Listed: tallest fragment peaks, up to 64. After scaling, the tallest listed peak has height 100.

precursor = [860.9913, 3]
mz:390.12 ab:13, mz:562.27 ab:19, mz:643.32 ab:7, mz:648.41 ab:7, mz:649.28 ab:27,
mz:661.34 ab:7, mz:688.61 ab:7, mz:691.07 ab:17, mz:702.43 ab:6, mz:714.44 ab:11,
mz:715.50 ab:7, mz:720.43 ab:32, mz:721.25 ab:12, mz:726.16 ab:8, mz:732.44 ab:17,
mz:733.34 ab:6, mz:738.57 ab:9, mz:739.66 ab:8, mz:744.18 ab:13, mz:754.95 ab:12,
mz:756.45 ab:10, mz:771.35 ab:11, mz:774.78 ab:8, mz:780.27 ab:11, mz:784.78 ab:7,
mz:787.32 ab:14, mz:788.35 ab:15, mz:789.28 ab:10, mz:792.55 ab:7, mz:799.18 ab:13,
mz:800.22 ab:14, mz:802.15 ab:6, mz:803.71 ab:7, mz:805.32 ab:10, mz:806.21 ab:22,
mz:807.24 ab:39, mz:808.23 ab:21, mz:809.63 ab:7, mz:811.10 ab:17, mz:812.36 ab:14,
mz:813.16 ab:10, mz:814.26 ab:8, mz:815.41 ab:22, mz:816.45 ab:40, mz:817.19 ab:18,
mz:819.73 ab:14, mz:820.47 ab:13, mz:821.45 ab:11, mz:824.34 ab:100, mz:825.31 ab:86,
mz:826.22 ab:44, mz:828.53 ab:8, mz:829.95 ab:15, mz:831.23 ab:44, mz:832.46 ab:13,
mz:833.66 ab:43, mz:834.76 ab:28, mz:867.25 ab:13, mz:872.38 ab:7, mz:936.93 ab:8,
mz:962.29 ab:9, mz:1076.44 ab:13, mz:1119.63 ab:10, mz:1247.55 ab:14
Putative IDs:
1. TEGDEEAEEEQEENLEASGDY(+79.97)K - 0.90
Calculated mass: 2579.9548 Da
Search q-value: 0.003
Protein's organism: Homo sapiens
Neutral mass: 2579.952 Da
Order taken from the database: T1-E6, A7-E10, N14-L15, G19-D20, Y21-K22
Annotated peaks:
* 390.12 = y2
* 562.27 = y4
* 643.32 = b6-H2O
* 649.28 = y5
* 661.34 = b6
* 702.43 = y6-H2O
* 714.44 = b7-H2O
* 720.43 = y6
* 721.25 = y6+i
* 867.25 = b15^2
* 1076.44 = y9
* 1119.63 = b10
* 1247.55 = b11

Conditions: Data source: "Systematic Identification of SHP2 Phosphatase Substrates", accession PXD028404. In terms of species, the sample is from Homo sapiens. Sample details: strain: HEK293 SHP2 knockout; material: cells; genotype: SHP2 C459S/D425A substrate-trapping mutant; treatment: EGF; extract: global, PT66 phosphotyrosine antibody and PolyMAC enrichment. The proteins had been digested by trypsin. The measurements used LTQ Orbitrap Velos as the mass spectrometer and CID for fragmentation. The fragment scans are low resolution (about ±0.5 m/z).